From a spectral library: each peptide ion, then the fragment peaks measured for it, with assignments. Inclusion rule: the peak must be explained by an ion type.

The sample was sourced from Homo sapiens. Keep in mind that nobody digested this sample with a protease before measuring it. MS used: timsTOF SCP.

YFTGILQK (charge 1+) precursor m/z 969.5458
    272.16, 234 int TGI
    275.17, 282 y2
    385.25, 365 int TGIL
    388.26, 871 y3
    412.19, 260 b3
    451.20, 514 b4-H2O
    469.21, 516 b4
    501.34, 571 y4
    554.30, 341 a5
    558.36, 873 y5
    582.29, 1000 b5
    659.41, 626 y6
    667.38, 375 a6
    677.36, 326 b6-H2O
    695.38, 377 b6
    823.44, 240 b7
    951.54, 353 p-H2O
    952.51, 806 p-NH3
Confidence: 99%

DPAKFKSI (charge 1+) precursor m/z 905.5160
    297.20, 98 int PAK
    395.19, 28 b4-NH3
    412.22, 172 b4
    541.27, 66 b5-H2O
    559.29, 320 b5
    572.36, 31 int PAKFK
    622.38, 110 y5
    669.36, 65 b6-H2O
    687.38, 46 b6
    757.39, 37 b7-NH3
    772.48, 32 y7-H2O
    774.42, 372 b7
    790.49, 1000 y7
    887.51, 633 p-H2O
Confidence: 99%

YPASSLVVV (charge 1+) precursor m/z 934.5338
    256.13, 40 int PAS
    332.16, 55 b3
    343.16, 46 int PASS
    387.23, 56 int SSLV
    391.20, 29 a4
    399.26, 25 int SLVV
    401.18, 76 b4-H2O
    419.20, 136 b4
    456.25, 278 int PASSL
    488.22, 78 b5-H2O
    506.23, 173 b5
    555.32, 435 int PASSLV
    591.31, 363 a6
    601.30, 326 b6-H2O
    619.31, 556 b6
    690.39, 381 a7
    700.36, 185 b7-H2O
    718.38, 1000 b7
    753.46, 32 y8-H2O
    771.47, 75 y8
    789.45, 115 a8
    799.44, 120 b8-H2O
    817.45, 596 b8
    916.52, 72 p-H2O
Confidence: 99%